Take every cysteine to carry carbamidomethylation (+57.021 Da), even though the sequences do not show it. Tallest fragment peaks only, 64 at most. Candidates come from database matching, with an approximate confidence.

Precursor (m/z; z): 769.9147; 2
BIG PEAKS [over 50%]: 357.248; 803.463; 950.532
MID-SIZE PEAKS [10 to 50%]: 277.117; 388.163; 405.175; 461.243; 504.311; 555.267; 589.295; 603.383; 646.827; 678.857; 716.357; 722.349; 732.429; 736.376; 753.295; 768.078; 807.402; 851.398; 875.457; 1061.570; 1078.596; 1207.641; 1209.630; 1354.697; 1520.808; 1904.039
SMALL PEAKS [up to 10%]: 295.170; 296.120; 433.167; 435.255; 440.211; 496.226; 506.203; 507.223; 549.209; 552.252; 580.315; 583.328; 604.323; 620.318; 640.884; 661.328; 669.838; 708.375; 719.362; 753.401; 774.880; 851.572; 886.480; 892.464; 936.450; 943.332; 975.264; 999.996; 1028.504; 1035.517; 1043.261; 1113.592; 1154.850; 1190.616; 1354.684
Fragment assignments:
y3 +PLK	357.248
y4 +F	504.311
y5 +V	603.383
y6 +E	732.429
y7 +A	803.463
y8 +F	950.532
y9 +Q	1078.596
y10 +E	1207.641
y10(2+)	604.323
y11 +F	1354.697
b4	461.243
b5 +Q	589.295
b6 +F	736.376
b7 +A	807.402
b8 +E	936.450
b9 +V	1035.517
y9-NH3	1061.570
y10-NH3	1190.616
a6	708.375
int FE	277.117
int FEQ	405.175
ID: ALFEQFAEVFPLK (0.99)
PTMs: none
Error: -2.1 ppm
Explained intensity: 57%
Cleavages seen: 9 of 12
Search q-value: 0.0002
Protein match: Transmembrane protein 35B (Tmem35b, Q3U0Y2)

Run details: Organism of origin: Mus musculus. Conditions of this sample: material: sperm from caudal epididymis; time: 8 weeks old; multiplexed genotypes: Tmem232 knockout and wild type. Cleaved with trypsin. Run on timsTOF Pro. Peaks come from MaxQuant's processed lists, in which most multiply charged fragments are given as 1+.